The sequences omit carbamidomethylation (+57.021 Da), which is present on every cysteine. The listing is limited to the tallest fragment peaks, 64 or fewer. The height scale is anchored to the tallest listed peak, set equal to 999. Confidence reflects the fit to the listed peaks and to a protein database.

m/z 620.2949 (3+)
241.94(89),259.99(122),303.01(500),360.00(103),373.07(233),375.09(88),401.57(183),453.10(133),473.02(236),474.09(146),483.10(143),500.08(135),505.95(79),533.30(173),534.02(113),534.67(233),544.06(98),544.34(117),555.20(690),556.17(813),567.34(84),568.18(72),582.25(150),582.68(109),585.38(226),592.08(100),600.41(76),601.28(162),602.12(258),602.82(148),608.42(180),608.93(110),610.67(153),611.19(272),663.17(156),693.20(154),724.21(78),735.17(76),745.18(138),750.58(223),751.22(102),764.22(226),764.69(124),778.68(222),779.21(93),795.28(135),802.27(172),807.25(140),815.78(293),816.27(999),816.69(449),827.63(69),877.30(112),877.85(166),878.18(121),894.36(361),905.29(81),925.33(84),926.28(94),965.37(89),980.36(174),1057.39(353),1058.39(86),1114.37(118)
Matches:
* NLMDHIAVYGPDN(deam)DKR [very likely]
Theoretical neutral mass: 1857.8679 Da
Share of listed intensity explained: 33%
Bond coverage: 9 of 15
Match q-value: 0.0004
Identified fragments:
| m/z | ion |
|---|---|
| 816.27 | y14++ |
| 303.01 | y2 |
| 894.36 | b8 |
| 1057.39 | b9 |
| 611.19 | b5 |
| 778.68 | b14++ |
| 401.57 | y7++ |
| 802.27 | y7 |
| 693.20 | y12++ |
| 483.10 | y8++ |
| 745.18 | y6 |
| 795.28 | b7 |
| 1114.37 | b10 |
| 965.37 | y8 |
| 1058.39 | b9 isotope |
| 724.21 | b6 |

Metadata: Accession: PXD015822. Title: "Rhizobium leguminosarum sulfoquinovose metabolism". Derived from Rhizobium cf. leguminosarum. Experimental condition: material: whole cell lysate; treatment: sulfoquinovose. Digestion protease: trypsin. Fragmentation: CID; instrument: LTQ Orbitrap Elite. Fragments were measured at unit resolution, so match them within 0.5 m/z.